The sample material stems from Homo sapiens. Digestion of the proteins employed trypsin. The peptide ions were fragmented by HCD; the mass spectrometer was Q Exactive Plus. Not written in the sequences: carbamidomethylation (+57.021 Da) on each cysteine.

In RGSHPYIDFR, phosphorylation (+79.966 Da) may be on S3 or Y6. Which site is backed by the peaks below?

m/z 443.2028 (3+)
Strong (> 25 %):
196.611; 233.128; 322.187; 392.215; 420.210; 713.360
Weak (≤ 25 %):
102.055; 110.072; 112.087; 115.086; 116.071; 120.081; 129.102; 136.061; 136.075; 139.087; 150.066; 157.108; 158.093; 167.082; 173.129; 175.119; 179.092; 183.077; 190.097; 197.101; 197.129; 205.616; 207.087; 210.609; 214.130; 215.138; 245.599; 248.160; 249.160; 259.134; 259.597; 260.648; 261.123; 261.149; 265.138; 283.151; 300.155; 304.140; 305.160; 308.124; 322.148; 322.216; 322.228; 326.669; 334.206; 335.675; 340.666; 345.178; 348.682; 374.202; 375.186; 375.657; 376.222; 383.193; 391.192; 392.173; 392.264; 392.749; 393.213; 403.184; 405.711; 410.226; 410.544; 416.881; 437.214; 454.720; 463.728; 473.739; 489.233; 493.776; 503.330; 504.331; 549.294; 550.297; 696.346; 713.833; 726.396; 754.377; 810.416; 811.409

Putting the modification on S3 matches y6^2+ at 405.711, y5 at 713.360 and y6 at 810.416; putting it on Y6 does not. Answer: S3 (RGS(+79.97)HPYIDFR).

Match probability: 99%
Peak labels: {"y2": 322.187, "b4-H3PO4": 420.210, "PY-CO internal": 233.128, "y5": 713.360, "y4": 550.297, "y6^2+": 405.711, "PY internal": 261.123, "y1": 175.119, "b3-H3PO4": 283.151, "y6": 810.416, "y3": 437.214, "b2": 214.130, "H immonium": 110.072, "Y immonium": 136.075, "PYID internal": 489.233, "b4-H3PO4^2+": 210.609, "F immonium": 120.081, "y2-NH3": 305.160, "y1-NH3": 158.093, "b6-H3PO4^2+": 340.666, "R-NH3 immonium": 112.087, "y1-H2O": 157.108, "b5-H3PO4^2+": 259.134, "b8-H3PO4^2+": 454.720, "b5^2+": 308.124, "b4^2+": 259.597, "p-H3PO4^3+": 410.544, "b2-NH3": 197.101}